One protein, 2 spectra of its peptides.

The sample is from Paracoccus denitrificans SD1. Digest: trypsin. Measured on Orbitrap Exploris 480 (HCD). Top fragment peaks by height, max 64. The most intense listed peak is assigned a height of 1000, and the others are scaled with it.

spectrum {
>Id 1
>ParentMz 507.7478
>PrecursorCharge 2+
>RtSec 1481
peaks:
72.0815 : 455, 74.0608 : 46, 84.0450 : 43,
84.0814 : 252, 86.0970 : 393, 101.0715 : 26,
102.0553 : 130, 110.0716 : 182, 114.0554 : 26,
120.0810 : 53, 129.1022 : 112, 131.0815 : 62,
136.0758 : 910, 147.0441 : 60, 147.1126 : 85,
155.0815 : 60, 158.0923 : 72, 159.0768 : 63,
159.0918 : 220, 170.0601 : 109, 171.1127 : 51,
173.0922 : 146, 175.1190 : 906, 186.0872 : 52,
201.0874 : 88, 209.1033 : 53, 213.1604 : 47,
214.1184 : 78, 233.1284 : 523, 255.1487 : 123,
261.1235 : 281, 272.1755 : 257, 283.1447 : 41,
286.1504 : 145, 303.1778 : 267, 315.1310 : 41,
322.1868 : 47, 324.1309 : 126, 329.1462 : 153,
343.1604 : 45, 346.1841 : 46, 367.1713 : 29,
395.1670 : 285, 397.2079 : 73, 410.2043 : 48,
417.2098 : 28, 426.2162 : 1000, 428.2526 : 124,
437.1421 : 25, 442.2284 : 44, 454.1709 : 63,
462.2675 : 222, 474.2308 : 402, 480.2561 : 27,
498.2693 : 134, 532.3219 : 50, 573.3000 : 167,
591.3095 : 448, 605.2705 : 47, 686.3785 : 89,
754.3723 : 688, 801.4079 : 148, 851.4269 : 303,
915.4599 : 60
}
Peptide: YPYETSVR
Chance of being right: 0.99
Fragment assignments: {"426.2162": "y7 2+", "136.0758": "immonium Y", "175.1190": "y1", "754.3723": "y6", "233.1284": "a2", "72.0815": "immonium V", "591.3095": "y5", "851.4269": "y7", "261.1235": "b2", "462.2675": "y4", "573.3000": "y5-H2O", "102.0553": "immonium E", "158.0923": "y1-NH3", "74.0608": "immonium T", "84.0450": "immonium E-H2O", "417.2098": "y7-H2O 2+"}

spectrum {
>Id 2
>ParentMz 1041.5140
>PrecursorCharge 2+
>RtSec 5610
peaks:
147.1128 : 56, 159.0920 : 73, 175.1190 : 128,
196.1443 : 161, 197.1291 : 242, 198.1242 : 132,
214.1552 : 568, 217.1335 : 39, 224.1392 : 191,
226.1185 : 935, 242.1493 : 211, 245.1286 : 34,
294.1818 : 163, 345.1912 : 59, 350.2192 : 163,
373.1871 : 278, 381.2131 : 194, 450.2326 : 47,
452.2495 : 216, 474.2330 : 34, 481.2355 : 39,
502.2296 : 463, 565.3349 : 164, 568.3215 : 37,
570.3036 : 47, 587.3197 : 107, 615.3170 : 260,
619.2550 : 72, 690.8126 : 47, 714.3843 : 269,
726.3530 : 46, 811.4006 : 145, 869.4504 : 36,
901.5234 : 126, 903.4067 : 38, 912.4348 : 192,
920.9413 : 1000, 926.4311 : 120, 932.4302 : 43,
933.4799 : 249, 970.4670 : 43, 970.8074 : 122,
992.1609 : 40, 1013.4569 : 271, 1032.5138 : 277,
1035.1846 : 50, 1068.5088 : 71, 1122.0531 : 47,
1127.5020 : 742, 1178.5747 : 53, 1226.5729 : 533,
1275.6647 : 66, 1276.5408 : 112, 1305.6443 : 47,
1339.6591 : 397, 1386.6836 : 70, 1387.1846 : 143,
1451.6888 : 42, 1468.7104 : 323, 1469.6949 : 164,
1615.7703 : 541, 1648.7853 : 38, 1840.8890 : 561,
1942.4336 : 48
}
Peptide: QIPQFELVNSDMDLASFK
Chance of being right: 0.99
Fragment assignments: {"920.9413": "y16 2+", "226.1185": "internal PQ", "1127.5020": "y10", "214.1552": "a2", "1840.8890": "y16", "1615.7703": "y14", "1226.5729": "y11", "502.2296": "internal PQFE", "1339.6591": "y12", "1468.7104": "y13", "373.1871": "internal PQF", "1032.5138": "precursor-H2O 2+", "1013.4569": "y9", "714.3843": "internal PQFELV", "615.3170": "internal PQFEL", "452.2495": "y4", "242.1493": "b2", "381.2131": "y3", "912.4348": "y16-NH3 2+", "224.1392": "b2-H2O", "565.3349": "y5", "294.1818": "y2", "811.4006": "y7", "198.1242": "internal PQ-CO", "926.4311": "y8", "147.1128": "y1", "450.2326": "b4-NH3", "726.3530": "b6-NH3", "1451.6888": "y13-NH3"}

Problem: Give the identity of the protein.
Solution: Heme A synthase (ctaA, A1B8C2).

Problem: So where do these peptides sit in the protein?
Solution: QIPQFELVNSDMDLASFK (93-110), YPYETSVR (370-377).

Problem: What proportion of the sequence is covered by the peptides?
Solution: Coverage = 26/381 residues = 7%.